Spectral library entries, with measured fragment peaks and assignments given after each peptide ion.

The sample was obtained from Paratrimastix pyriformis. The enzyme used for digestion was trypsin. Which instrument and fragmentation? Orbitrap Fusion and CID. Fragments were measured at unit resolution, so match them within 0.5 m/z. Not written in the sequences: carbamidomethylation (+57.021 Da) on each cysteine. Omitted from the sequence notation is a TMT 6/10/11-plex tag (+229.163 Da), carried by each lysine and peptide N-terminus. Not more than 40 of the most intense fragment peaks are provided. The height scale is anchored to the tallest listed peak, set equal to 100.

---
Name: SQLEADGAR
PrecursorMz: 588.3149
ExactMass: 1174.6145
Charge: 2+
peakList:
  175.09: 6  # y1
  230.14: 5
  268.13: 5
  286.14: 4  # y3-NH3
  303.27: 64  # y3
  418.20: 2  # y4
  445.24: 5  # b2
  489.19: 12  # y5
  528.45: 2
  530.35: 3  # a3
  531.66: 3
  558.07: 9
  561.95: 3
  566.60: 7
  567.32: 5
  570.63: 3
  571.70: 3
  573.01: 5
  576.46: 3
  579.34: 24  # prec-H2O^2
  582.18: 2
  618.07: 3
  659.37: 2  # a4
  687.34: 22  # b4
  731.43: 4  # y7
  758.31: 6  # b5
  855.37: 3  # b6-H2O
  859.78: 2
  872.24: 2
  873.44: 100  # b6
  875.03: 4
  930.53: 6  # b7
  946.60: 4
  1001.51: 8  # b8
  1003.55: 3
  1017.46: 7
  1018.40: 10
  1019.37: 3
  1020.50: 3
  1021.47: 6
Probability: 99%

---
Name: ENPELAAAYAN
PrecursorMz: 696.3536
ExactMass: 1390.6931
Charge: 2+
peakList:
  367.20: 8  # y3
  376.34: 4
  377.27: 4
  438.19: 9  # y4
  442.29: 4
  472.99: 2
  477.75: 15
  509.23: 10  # y5
  513.29: 61
  580.26: 6  # y6
  593.21: 3
  594.76: 93
  620.82: 3
  629.48: 3
  630.23: 100
  631.17: 5
  643.19: 3
  659.41: 2
  663.57: 3
  664.54: 5
  669.88: 2
  675.36: 8  # y7-H2O
  676.57: 3
  678.39: 3
  679.33: 3
  684.35: 3
  685.38: 4
  687.42: 15  # prec-H2O^2
  748.12: 2
  800.29: 8
  812.40: 8  # b5
  883.44: 19  # b6
  919.37: 3  # y9
  954.47: 21  # b7
  955.11: 2
  955.96: 2
  1025.63: 22  # b8
  1063.64: 2
  1188.65: 7  # b9
  1234.62: 2
Probability: 99%

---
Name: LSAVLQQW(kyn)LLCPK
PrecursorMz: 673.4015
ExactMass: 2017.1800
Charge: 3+
peakList:
  317.31: 7  # y3^2
  343.33: 3  # b1
  357.19: 4
  376.34: 4  # y1
  421.31: 3  # b6^2
  430.04: 5
  473.35: 100  # y2
  474.39: 9  # y2 13C
  485.37: 11  # b7^2
  501.28: 4  # b3
  539.31: 4
  571.64: 3
  577.16: 4
  580.41: 30  # b8^2
  582.76: 8
  600.49: 36  # b4
  605.38: 12
  613.85: 3
  627.97: 12  # b9-H2O^2
  633.37: 60  # y3
  636.95: 58  # b9^2
  655.56: 5
  664.51: 7
  684.74: 6
  693.52: 22  # b10^2
  705.28: 6
  713.48: 28  # b5
  727.96: 3
  746.41: 32  # y4
  747.59: 4  # y4 13C
  764.59: 15  # b11-H2O^2
  773.40: 43  # b11^2
  774.22: 3
  786.46: 4
  833.46: 11
  841.58: 20  # b6
  859.66: 7  # y5
  946.61: 17
  969.60: 12  # b7
  1386.04: 4  # b10
Probability: 90%

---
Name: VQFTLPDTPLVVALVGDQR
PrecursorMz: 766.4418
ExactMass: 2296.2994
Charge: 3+
peakList:
  303.35: 21  # y2
  376.24: 7
  418.20: 15  # y3
  419.17: 8
  457.33: 7  # b2
  475.22: 51  # y4
  476.14: 15  # y4 13C
  490.36: 21
  566.70: 8
  574.32: 37  # y5
  605.88: 6  # b9-H2O^2
  615.03: 8  # b9^2
  671.72: 24  # b10^2
  675.59: 10
  687.29: 19  # y6
  688.42: 7
  709.11: 6
  721.03: 43  # b11^2
  722.13: 12
  740.25: 8  # y14^2 or y7-H2O
  741.24: 10
  749.44: 17
  755.63: 8
  758.22: 15  # y7
  759.26: 8  # y7 13C
  806.25: 91  # b13^2
  818.42: 29  # b5
  819.55: 9  # b5 13C
  857.42: 16  # y8
  858.49: 16
  862.82: 100  # b14^2
  864.21: 9
  911.93: 31  # b15^2
  912.62: 72
  914.09: 7
  940.40: 8  # b16^2
  941.21: 24
  1025.62: 13
  1026.55: 12
  1131.67: 7  # b8
Probability: 99%